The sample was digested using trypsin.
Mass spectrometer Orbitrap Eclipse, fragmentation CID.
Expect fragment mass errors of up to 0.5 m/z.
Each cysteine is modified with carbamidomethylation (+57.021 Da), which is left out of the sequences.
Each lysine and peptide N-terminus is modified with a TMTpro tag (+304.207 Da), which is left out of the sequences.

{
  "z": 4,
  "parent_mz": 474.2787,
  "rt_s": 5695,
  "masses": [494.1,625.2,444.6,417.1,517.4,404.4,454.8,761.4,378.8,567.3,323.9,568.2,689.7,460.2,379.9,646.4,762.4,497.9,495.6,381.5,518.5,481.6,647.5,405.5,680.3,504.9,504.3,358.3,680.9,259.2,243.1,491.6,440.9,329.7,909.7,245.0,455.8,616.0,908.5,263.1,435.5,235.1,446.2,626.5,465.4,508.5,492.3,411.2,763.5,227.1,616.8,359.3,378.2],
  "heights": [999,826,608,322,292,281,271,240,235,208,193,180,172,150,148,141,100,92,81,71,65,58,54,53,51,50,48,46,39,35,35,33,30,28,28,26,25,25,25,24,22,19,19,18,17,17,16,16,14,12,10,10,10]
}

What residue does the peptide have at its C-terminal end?
Lysine (K).

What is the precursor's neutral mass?
1893.086 Da, from (m/z − 1.00728) × 4.

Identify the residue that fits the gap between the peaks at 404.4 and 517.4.
The gap amounts to 113.0; the matching residue is leucine or isoleucine (L/I) at residue mass 113.1.

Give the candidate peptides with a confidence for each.
VLEDFVEIHGK (0.99)

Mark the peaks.
- y6^2+, 494.1
- y8^2+ or b8^2+, 625.2
- y5^2+, 444.6
- y8^3+, 417.1
- b2, 517.4
- b1, 404.4
- b5^2+, 454.8
- b4, 761.4
- y7^3+, 378.8
- y7^2+, 567.3
- y9^2+, 689.7
- y9^3+, 460.2
- b3, 646.4
- b4 M+1, 762.4
- y10^3+, 497.9
- b6-18^2+, 495.6
- b2 M+1, 518.5
- b3 M+1, 647.5
- b1 M+1, 405.5
- b6^2+, 504.3
- b5, 908.5

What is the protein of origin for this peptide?
Alpha-crystallin A chain (Cryaa, P24622), residues 112 to 122.